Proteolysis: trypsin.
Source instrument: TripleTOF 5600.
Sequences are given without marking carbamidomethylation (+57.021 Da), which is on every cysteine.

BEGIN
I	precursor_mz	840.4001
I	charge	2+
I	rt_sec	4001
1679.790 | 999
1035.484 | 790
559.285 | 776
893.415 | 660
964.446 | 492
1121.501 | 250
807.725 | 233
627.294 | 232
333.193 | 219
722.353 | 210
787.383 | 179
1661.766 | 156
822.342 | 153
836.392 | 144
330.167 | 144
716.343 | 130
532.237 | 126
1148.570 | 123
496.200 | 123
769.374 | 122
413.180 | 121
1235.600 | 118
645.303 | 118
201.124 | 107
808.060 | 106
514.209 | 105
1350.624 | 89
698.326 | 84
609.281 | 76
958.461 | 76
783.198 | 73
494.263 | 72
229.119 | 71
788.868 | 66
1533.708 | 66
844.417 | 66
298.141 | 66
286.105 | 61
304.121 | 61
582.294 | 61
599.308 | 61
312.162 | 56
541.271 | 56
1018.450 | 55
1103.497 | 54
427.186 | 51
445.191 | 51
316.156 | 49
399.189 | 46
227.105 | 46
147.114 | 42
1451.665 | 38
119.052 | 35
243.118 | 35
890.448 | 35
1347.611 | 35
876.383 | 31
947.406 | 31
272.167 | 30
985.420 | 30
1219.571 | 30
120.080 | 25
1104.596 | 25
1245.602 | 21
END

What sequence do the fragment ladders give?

With a charge of 2+, the precursor at m/z 840.4001 amounts to 1678.786 Da as a neutral molecule.

y ions, from the C-terminus, starting at water plus a proton (19.018):
y1 147.114: +128.096 = K
y2 333.193: +186.079 = W
y4 559.285: +226.092 = maybe E + P; order not shown
y5 722.353: +163.068 = Y
y6 836.392: +114.039 = N
y7 893.415: +57.023 = G
y8 964.446: +71.031 = A
y9 1035.484: +71.038 = A
y10 1148.570: +113.086 = L/I
y11 1235.600: +87.030 = S
y12 1350.624: +115.024 = D
y13 1451.665: +101.041 = T
From the last y ion to the whole peptide (MH+): 228.13 = maybe D + L/I, or E + V; order not shown

b series read N-terminus first; origin at a proton (1.007):
b2 229.119: +228.112 = maybe D + L/I, or E + V, or M + P; order not shown
b3 330.167: +101.048 = T
b4 445.191: +115.024 = D
b6 645.303: +200.112 = maybe L/I + S, or T + V; order not shown
b7 716.343: +71.040 = A
b8 787.383: +71.040 = A
b9 844.417: +57.034 = G
b10 958.461: +114.044 = N
b 1347.611: +389.150 = a gap, left open
b 1533.708: +186.097 = W
Delta mass, final b ion to full peptide (MH+ minus water): 128.07 = K

Together the steps give <gap 228.112>TDSLAAGNY<gap 226.092>WK, with each open stretch written as its mass. I and L are not distinguished.

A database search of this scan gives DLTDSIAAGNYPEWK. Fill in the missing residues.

Gap 228.112 -> DL (228.111)
Gap 226.092 -> PE (226.095)
Calculated mass 1678.784 Da; observed 1678.786 Da.

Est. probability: 99%
Assigned peaks:
147.11: y1
201.12: a2
229.12: b2
330.17: b3
333.19: y2
413.18: int(PEW)
427.19: b4-H2O
445.19: b4
514.21: b5-H2O
541.27: y4-H2O
559.29: y4
627.29: b6-H2O
645.30: b6
698.33: b7-H2O
716.34: b7
722.35: y5
769.37: b8-H2O
787.38: b8
836.39: y6
844.42: b9
876.38: y7-NH3
893.42: y7
958.46: b10
964.45: y8
1018.45: y9-NH3
1035.48: y9
1103.50: b11-H2O
1121.50: b11
1148.57: y10
1235.60: y11
1347.61: b13
1350.62: y12
1451.67: y13
1533.71: b14
1679.79: precursor